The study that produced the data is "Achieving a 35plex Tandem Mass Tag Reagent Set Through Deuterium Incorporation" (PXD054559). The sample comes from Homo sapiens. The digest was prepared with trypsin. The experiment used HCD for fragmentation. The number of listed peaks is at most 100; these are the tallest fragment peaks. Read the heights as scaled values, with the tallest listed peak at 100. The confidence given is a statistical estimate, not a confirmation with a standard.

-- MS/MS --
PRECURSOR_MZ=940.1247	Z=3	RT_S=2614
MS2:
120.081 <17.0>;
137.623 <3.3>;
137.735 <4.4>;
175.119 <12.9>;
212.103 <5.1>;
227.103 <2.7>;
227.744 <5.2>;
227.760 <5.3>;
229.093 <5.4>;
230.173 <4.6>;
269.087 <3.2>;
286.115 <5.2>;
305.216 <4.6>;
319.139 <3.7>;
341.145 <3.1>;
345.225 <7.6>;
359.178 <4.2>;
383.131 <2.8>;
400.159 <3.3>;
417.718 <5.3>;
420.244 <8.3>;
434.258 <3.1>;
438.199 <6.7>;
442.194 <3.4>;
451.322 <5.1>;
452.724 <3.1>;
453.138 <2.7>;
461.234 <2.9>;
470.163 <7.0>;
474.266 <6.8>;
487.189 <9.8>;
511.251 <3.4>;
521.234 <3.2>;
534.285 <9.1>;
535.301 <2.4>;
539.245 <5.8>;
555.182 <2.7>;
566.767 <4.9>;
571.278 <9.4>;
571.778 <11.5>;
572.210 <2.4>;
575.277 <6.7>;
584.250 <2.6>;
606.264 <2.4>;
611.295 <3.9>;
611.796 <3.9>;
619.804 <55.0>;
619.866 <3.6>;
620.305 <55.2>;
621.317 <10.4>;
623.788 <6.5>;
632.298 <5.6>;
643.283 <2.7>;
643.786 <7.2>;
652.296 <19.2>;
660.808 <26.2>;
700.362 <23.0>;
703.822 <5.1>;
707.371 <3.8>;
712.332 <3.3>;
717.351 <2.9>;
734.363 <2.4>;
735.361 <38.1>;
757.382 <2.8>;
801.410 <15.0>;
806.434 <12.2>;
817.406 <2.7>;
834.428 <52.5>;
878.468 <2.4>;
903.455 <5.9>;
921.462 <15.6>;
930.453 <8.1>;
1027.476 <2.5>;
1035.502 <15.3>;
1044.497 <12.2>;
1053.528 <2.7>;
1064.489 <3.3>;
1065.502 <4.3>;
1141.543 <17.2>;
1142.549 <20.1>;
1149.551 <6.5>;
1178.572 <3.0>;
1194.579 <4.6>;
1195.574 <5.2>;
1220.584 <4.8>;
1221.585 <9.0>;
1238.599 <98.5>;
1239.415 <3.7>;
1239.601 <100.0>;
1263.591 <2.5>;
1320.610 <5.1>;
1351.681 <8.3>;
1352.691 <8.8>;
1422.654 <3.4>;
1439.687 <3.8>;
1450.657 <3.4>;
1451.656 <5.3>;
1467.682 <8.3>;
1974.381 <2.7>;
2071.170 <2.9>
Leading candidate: (+304.21)-DNSNVSNNNGFIPPNETPEEAVR
Match probability: 99%
Other contenders: none close
Modifications: a TMTpro tag on the N-terminus; Calculated mass: 2817.3490 Da; Bond coverage: 20 of 22; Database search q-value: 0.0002; Taxon: Homo sapiens; Observed mass: 2817.352 Da
Identified fragments: 1239.601 (y_11 iso1), 1238.599 (y_11), 620.305 (y_11 2+ iso1), 619.804 (y_11 2+), 834.428 (b_5), 735.361 (b_4), 700.362 (y_6), 1142.549 (y_10 iso1), 1141.543 (y_10), 120.081 (imm F), 921.462 (b_6), 1035.502 (b_7), 801.410 (y_7), 175.119 (y_1), 806.434 (a_5), 1044.497 (y_9), 571.778 (y_10 2+ iso1), 621.317 (b_3), 571.278 (y_10 2+), 534.285 (b_2), 1221.585 (y_11-NH3), 1352.691 (y_12 iso1), 1467.682 (b_11), 420.244 (b_1), 1351.681 (y_12), 930.453 (y_8), 345.225 (y_3), 474.266 (y_4), 438.199 (internal PPNE), 1149.551 (b_8), 903.455 (b_6-H2O), 539.245 (internal PPNET), 229.093 (internal NN), 1451.656 (b_11-NH3 iso1), 286.115 (internal NNG), 212.103 (internal PN), 1320.610 (b_10), 1220.584 (y_11-H2O), 305.216 (tag ion), 611.796 (y_11-NH3 2+ iso1), 611.295 (y_11-NH3 2+), 1439.687 (a_11), 319.139 (internal NGF), 442.194 (internal PNET), 1450.657 (b_11-NH3), 400.159 (internal NNNG), 341.145 (internal PNE), 717.351 (b_4-H2O), 817.406 (b_5-NH3), 227.103 (internal PE), 1027.476 (y_9-NH3), 1263.591 (b_9)